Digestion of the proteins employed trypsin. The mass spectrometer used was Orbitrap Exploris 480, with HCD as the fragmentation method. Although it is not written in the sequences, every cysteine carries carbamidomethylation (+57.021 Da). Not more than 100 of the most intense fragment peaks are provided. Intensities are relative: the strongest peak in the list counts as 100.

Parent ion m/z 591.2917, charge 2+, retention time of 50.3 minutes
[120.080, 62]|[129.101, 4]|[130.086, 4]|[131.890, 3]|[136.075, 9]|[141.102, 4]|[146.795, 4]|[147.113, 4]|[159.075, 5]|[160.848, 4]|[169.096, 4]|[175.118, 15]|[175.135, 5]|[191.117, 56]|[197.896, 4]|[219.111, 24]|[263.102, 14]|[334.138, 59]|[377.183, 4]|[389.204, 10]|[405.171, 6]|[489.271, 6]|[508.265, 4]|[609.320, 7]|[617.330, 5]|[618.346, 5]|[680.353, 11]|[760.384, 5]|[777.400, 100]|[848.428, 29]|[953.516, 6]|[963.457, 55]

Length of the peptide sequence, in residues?
Number of residues: 10.

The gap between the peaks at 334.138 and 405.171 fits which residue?
Observed difference: 71.033. Matching residue: alanine (A). Residue mass: 71.037.

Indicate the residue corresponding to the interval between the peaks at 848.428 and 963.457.
Peak-to-peak difference 115.029; matches aspartate (D), residue mass 115.027.

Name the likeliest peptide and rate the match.
AFDAPATWFR (prob. 99%)

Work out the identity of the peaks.
120.080 -> imm(F), 141.102 -> int(AP-CO), 169.096 -> int(AP), 175.118 -> y1, 191.117 -> a2, 219.111 -> b2, 263.102 -> int(FD), 334.138 -> b3, 389.204 -> y6²⁺, 405.171 -> b4, 508.265 -> y3, 680.353 -> y5, 777.400 -> y6, 848.428 -> y7, 963.457 -> y8

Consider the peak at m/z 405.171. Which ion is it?
m/z 405.171 corresponds to b4, i.e. the first 4 residues (AFDA), charge 1+.

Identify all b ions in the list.
b2, b3 and b4.